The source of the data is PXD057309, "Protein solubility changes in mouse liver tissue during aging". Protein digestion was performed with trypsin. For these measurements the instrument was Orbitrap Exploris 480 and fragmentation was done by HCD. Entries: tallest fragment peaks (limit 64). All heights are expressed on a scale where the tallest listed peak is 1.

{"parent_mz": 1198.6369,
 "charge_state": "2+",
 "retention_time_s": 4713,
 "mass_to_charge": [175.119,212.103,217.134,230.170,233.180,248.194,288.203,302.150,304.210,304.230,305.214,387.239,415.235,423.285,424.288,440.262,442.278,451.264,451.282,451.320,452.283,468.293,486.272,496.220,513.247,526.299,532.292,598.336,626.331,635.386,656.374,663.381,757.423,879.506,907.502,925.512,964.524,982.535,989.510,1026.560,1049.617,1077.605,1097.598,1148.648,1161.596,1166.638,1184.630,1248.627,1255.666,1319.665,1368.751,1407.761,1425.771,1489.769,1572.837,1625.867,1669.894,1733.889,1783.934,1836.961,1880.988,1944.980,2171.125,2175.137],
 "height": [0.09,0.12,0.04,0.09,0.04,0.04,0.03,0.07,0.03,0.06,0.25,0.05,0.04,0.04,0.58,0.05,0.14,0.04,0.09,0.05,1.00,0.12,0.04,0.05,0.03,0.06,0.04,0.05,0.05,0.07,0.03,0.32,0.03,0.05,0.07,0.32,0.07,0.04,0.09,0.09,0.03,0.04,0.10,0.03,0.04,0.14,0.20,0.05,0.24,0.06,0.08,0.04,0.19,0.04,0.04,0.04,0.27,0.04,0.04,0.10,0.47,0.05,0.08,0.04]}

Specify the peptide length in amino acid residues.
It contains 20 residues.

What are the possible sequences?
(tmtpro)-FPNPFGLASATPATSTPM(ox)IR
Reliability: 99%
Next best: n/a

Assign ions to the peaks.
175.119 y1
288.203 y2
302.150 PFG internal
305.214 intact tag
415.235 PFGL internal
424.288 a1
452.283 b1
468.293 y4-64
486.272 PFGLA internal
513.247 PNPFG internal
532.292 y4
626.331 PNPFGL internal
635.386 a3
656.374 y6-64
663.381 b3
757.423 y7-64
879.506 a5
907.502 b5
925.512 y9-64
964.524 b6
989.510 y9
1026.560 y10-64
1049.617 a7
1077.605 b7
1097.598 y11-64
1148.648 b8
1161.596 y11
1166.638 parent-64^2
1184.630 y12-64
1248.627 y12
1255.666 y13-64
1319.665 y13
1368.751 y14-64
1407.761 b11
1425.771 y15-64
1489.769 y15
1572.837 y16-64
1669.894 y17-64
1733.889 y17
1783.934 y18-64
1880.988 y19-64
1944.980 y19

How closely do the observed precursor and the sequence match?
Against the calculated m/z of 1198.6338, the error is +2.6 ppm.

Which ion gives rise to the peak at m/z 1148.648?
m/z 1148.648 is labelled b8, which refers to the first 8 residues (FPNPFGLA), charge 1+.

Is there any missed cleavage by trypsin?
No, none.

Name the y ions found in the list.
y1, y2, y4, y9, y11, y12, y13, y15, y17 and y19.